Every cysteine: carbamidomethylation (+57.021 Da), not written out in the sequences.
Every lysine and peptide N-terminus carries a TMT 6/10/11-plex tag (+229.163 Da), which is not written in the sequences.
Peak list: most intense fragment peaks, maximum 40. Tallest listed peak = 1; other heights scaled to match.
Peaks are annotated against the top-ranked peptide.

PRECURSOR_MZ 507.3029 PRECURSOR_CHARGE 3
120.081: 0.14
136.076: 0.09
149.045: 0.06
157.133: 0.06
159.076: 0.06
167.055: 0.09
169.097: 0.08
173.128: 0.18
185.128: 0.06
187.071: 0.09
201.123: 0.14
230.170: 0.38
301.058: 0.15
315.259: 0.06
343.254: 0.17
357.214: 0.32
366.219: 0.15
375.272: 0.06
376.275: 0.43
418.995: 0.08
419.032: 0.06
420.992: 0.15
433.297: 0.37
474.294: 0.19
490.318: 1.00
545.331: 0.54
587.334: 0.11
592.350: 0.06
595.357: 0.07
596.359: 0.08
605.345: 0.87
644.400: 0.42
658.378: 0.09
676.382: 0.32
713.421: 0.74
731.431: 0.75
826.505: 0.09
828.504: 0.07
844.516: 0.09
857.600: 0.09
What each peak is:
376.275  y1 +K
433.297  y2 +G
490.318  y3 +G
605.345  y4 +D
676.382  y5 +A
343.254  b1 +L
474.294  b2 +M
545.331  b3 +A
644.400  b4 +V
731.431  b5 +S
844.516  b6 +L
587.334  y4-H2O
658.378  y5-H2O
713.421  b5-H2O
826.505  b6-H2O
315.259  a1
157.133  internal-LA-CO
159.076  internal-AD-CO
173.128  internal-SL-CO
185.128  internal-LA
187.071  internal-AD
201.123  internal-SL
230.170  intact tag
Ranking:
- LMAVSLADGGK: 0.99
Theoretical neutral mass: 1518.8845 Da
Precursor error: +1.5 ppm
Share of listed intensity explained: 80%
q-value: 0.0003
From protein: Phosphoheptose isomerase (gmhA, A0A6P1ZGZ7)
Taxon: Oceanidesulfovibrio marinus
Measured neutral mass: 1518.887 Da
Order taken from the database: none

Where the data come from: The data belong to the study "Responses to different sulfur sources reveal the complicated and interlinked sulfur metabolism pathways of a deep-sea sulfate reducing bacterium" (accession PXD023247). The sample material stems from Oceanidesulfovibrio marinus. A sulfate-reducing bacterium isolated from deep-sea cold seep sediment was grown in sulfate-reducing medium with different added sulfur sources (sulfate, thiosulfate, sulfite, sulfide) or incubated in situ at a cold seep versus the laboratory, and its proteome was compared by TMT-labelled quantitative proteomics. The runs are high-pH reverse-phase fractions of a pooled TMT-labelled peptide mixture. Sample conditions: run type: fraction series; strain: CS1; material: cells. Enzyme: trypsin. Fragment spectra were generated by HCD and measured on Q Exactive Plus.